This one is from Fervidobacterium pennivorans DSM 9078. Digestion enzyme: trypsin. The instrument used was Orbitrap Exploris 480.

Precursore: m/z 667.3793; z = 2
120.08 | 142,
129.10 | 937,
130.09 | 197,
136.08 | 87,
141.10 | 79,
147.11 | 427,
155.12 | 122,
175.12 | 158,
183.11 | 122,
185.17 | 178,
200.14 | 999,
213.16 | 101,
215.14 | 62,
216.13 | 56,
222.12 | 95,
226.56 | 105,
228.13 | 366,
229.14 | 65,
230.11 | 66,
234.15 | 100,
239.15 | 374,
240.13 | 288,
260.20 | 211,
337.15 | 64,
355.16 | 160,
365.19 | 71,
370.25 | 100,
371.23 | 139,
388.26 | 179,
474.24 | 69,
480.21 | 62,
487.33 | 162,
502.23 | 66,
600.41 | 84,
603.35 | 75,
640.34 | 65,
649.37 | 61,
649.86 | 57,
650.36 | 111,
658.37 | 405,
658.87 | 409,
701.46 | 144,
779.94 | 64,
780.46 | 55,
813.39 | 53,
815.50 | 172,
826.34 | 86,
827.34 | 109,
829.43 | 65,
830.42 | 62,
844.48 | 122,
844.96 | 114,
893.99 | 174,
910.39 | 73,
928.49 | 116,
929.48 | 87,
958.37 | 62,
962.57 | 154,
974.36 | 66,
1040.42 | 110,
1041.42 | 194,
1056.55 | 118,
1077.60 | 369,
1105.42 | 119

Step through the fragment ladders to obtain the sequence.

Given a precursor m/z of 667.3793 and a charge of 2+, the neutral mass equals 1332.744 Da.

Here is the y series, read from the C-terminus and starting from water plus a proton (19.018):
y1 147.11: +128.09 = K
y2 260.20: +113.09 = L/I
y3 388.26: +128.06 = Q
y4 487.33: +99.07 = V
y5 600.41: +113.08 = L/I
y6 701.46: +101.05 = T
y7 815.50: +114.04 = N
y8 962.57: +147.07 = F
y9 1077.60: +115.03 = D
Difference between MH+ and the last y ion: 256.15 = perhaps K + Q (order unknown)

That gives [256.15 Da]DFNTLVQLK; these steps do not settle the rest. Mass does not tell L from I, so L stands for either.

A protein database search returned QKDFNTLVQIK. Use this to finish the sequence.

256.15: QK, 256.154 by calculation
The whole peptide comes to 1332.740 Da, against 1332.744 measured.

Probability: 99%
Assigned peaks: 200.14 = int VQ-CO; 129.10 = y1-H2O; 147.11 = y1; 658.87 = prec-NH3^2; 658.37 = prec-H2O^2; 239.15 = b2-H2O; 1077.60 = y9; 228.13 = int VQ; 240.13 = b2-NH3; 260.20 = y2; 130.09 = y1-NH3; 388.26 = y3; 185.17 = int LV-CO; 815.50 = y7; 487.33 = y4; 355.16 = b3-NH3; 962.57 = y8; 701.46 = y6; 120.08 = Imm-F; 371.23 = y3-NH3; 1056.55 = b9-H2O; 928.49 = b8-H2O; 213.16 = int LV; 370.25 = y3-H2O; 929.48 = b8-NH3; 600.41 = y5; 603.35 = y10^2; 502.23 = b4-NH3; 215.14 = int TL